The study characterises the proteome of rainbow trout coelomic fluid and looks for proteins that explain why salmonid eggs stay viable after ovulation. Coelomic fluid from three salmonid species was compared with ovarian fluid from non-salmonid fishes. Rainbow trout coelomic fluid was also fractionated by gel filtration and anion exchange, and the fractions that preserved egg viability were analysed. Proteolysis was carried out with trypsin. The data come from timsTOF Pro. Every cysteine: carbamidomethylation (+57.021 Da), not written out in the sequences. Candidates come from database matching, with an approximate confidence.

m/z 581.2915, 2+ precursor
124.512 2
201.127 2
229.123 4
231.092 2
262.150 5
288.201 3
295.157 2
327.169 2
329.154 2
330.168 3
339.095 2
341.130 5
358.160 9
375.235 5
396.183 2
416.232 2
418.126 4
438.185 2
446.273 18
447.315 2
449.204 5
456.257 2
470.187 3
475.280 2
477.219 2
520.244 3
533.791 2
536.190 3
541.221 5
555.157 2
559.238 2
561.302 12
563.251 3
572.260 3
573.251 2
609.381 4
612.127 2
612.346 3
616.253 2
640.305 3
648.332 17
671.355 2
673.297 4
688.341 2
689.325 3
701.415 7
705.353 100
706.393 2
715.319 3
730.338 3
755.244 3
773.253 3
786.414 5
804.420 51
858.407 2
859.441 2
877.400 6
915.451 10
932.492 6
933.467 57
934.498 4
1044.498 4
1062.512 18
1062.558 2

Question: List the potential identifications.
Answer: VEEVGSDALSR 99%

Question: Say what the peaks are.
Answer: a2 201.127 | y2 262.150 | a3 330.168 | b3 358.160 | y3 375.235 | y4 446.273 | y5 561.302 | y6 648.332 | y7 705.353 | y8-H2O 786.414 | y8 804.420 | y9-H2O 915.451 | y9 933.467 | y10-H2O 1044.498 | y10 1062.512

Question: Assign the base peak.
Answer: What appears at m/z 705.353 is y7, namely the last 7 residues (GSDALSR), charge 1+.

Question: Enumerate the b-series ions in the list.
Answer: b3.

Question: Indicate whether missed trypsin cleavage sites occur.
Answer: None.

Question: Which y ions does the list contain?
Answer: y2, y3, y4, y5, y6, y7, y8, y9 and y10.